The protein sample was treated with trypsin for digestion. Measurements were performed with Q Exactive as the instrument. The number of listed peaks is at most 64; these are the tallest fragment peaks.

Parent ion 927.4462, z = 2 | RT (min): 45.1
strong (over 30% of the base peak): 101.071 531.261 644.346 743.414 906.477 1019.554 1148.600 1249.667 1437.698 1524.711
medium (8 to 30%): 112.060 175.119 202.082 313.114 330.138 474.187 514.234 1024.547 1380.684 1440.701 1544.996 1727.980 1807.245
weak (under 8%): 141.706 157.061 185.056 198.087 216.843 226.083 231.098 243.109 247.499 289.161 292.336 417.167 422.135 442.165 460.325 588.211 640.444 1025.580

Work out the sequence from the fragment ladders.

From precursor m/z 927.4462 and charge 2+, the neutral mass comes to 1852.878 Da.

Reading from the C-terminal end, the y series starts at water plus a proton (19.018):
y1 175.119: +156.101 = R
y2 289.161: +114.042 = N
y4 531.261: +242.100 = a gap that could be N + Q
y5 644.346: +113.085 = L/I
y6 743.414: +99.068 = V
y7 906.477: +163.063 = Y
y8 1019.554: +113.077 = L/I
y9 1148.600: +129.046 = E
y10 1249.667: +101.067 = T
MH+ minus the last y ion: 604.22 = an open gap

Series: b; read from: N-terminus; start: a proton (1.007):
b2 202.082: +201.075 = a gap that could be N + S
b3 330.138: +128.056 = Q
b4 417.167: +87.029 = S
b5 474.187: +57.020 = G

Between the cleavages of b 474.187 and y 1249.667, by the precursor mass: 131.04 = M

Together the steps give [201.075 Da]QSGMTELYVL[242.100 Da]NR, with each open stretch written as its mass. L stands for leucine or isoleucine, which have the same mass.

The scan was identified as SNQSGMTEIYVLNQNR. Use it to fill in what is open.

SN weighs 201.075, for the gap of 201.075.
NQ weighs 242.102, for the gap of 242.100.
The whole peptide comes to 1852.874 Da, against 1852.878 measured.

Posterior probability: 99%
Fragment matches: y7 at 906.477 | y5 at 644.346 | y6 at 743.414 | y9 at 1148.600 | y10 at 1249.667 | y8 at 1019.554 | y13 at 1524.711 | y12 at 1437.698 | y4 at 531.261 | imm Q at 101.071 | b2 at 202.082 | b3-NH3 at 313.114 | y11 at 1380.684 | y1 at 175.119 | y4-NH3 at 514.234 | b3 at 330.138 | b5 at 474.187 | NQ internal at 243.109 | b6-NH3 at 588.211 | y2 at 289.161 | b2-NH3 at 185.056 | b4 at 417.167 | TE internal at 231.098